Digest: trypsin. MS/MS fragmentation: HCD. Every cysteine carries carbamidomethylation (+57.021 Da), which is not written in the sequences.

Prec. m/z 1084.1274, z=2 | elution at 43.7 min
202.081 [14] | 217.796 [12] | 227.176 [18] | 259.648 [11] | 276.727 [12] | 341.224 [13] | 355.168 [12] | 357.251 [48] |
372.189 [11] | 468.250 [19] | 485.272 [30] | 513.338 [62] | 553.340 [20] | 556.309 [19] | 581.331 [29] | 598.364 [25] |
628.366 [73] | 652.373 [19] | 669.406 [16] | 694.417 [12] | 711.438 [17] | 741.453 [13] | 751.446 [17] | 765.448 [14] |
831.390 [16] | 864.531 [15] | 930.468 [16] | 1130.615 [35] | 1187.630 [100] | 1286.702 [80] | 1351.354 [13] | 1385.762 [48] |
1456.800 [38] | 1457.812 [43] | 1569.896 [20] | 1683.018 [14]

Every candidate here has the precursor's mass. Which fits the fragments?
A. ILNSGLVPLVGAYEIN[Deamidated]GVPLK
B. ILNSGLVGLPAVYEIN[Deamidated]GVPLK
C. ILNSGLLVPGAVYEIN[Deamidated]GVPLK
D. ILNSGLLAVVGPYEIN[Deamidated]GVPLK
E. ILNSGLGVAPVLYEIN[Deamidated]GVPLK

Candidate D.

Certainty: 99%
Assigned peaks: 202.081 [int. NS] | 227.176 [b2] | 341.224 [b3] | 357.251 [y3] | 372.189 [int. LNSG] | 468.250 [b5-NH3] | 485.272 [b5] | 513.338 [y5] | 581.331 [b6-NH3] | 598.364 [b6] | 628.366 [y6] | 694.417 [b7-NH3] | 711.438 [b7] | 741.453 [y7] | 765.448 [b8-NH3] | 864.531 [b9-NH3] | 1130.615 [y10] | 1187.630 [y11] | 1286.702 [y12] | 1385.762 [y13] | 1456.800 [y14] | 1457.812 [y14 iso1] | 1569.896 [y15]